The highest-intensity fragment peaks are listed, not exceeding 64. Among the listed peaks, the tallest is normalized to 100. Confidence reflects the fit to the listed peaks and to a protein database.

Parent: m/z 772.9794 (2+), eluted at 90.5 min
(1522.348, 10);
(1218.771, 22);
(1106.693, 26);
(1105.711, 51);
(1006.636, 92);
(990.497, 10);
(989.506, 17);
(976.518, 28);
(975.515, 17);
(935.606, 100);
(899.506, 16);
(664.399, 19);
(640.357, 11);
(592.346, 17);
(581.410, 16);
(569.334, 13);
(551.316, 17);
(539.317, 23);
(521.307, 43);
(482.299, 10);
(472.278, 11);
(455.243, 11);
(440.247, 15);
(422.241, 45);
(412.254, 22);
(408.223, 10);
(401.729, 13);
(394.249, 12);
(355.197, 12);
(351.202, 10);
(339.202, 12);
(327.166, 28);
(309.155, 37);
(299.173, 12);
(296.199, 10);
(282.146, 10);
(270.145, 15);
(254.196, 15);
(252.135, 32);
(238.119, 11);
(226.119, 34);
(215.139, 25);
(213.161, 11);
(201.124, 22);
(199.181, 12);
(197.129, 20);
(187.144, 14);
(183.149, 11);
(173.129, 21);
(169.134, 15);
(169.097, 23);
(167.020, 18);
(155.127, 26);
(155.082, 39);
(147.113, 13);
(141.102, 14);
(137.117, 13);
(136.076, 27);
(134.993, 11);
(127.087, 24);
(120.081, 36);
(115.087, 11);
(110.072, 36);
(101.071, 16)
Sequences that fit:
* GPATLVAPASVITIVK(+8.01) - firm
Mods: a heavy SILAC label on K16 | Monoisotopic mass: 1543.9429 Da | Precursor mass error: +0.9 ppm | Share of listed intensity explained: 63% | Bond coverage: 9 of 15 | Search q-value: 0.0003 | Species: Homo sapiens | Measured neutral mass: 1543.944 Da | Residues whose order the peaks leave open: G1-P2, P8-V11, I12-I14
Ions assigned: 935.606 is y9; 1006.636 is y10; 1105.711 is y11; 422.241 is b5-H2O; 521.307 is b6-H2O; 155.082 is b2; 309.155 is b4-H2O; 226.119 is b3; 252.135 is internal PAT-H2O; 327.166 is b4; 155.127 is y1; 215.139 is internal TL; 127.087 is a2; 539.317 is b6; 169.097 is internal PA; 1218.771 is y12; 412.254 is a5; 197.129 is internal TL-H2O; 592.346 is b7-H2O; 581.410 is y5; 440.247 is b5; 254.196 is y2; 270.145 is internal PAT; 187.144 is internal TL-CO; 141.102 is internal PA-CO; 569.334 is internal PASVIT; 137.117 is y1-H2O; 299.173 is a4; 339.202 is internal VAPA; 355.197 is internal PASV; 213.161 is internal LV; 482.299 is internal PATLV

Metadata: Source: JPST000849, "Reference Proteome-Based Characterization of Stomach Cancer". Species: Homo sapiens. Sample details: strain: SNU-1; material: cells; health: stomach cancer; fraction: fraction 7. Digest: trypsin. These are HCD spectra acquired on Q Exactive.